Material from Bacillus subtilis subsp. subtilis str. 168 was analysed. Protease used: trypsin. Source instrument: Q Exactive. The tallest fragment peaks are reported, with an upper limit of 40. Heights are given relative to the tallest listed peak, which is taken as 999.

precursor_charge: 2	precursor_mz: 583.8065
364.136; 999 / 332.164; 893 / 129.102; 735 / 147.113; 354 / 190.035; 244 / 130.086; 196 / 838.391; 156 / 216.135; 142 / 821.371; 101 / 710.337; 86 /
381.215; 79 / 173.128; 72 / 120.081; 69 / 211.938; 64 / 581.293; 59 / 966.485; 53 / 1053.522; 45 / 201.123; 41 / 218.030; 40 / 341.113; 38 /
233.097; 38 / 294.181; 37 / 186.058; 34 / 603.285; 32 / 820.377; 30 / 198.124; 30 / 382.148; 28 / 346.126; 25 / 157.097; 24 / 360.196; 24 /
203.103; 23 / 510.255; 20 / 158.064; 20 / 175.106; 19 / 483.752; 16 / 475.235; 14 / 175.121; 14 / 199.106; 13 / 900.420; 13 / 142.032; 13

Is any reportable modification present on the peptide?
No modification to report.

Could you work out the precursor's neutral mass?
1165.598 Da, obtained as 2 × (m/z − 1.00728).

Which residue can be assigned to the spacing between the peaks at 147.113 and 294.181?
For a gap of 147.068, the match is phenylalanine (F), with residue mass 147.068.

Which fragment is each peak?
147.113 is y1; 294.181 is y2; 381.215 is y3; 510.255 is y4; 581.293 is y5; 710.337 is y6; 838.391 is y7; 966.485 is y8; 483.752 is y8++; 1053.522 is y9; 201.123 is b2; 129.102 is y1-H2O; 130.086 is y1-NH3; 820.377 is y7-H2O; 821.371 is y7-NH3; 475.235 is y8-NH3++; 173.128 is a2; 120.081 is imm. F

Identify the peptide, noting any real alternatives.
LSKQEAESFK (99%)

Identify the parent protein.
Phosphoenolpyruvate-protein phosphotransferase (ptsI, P08838), residues 540 to 549.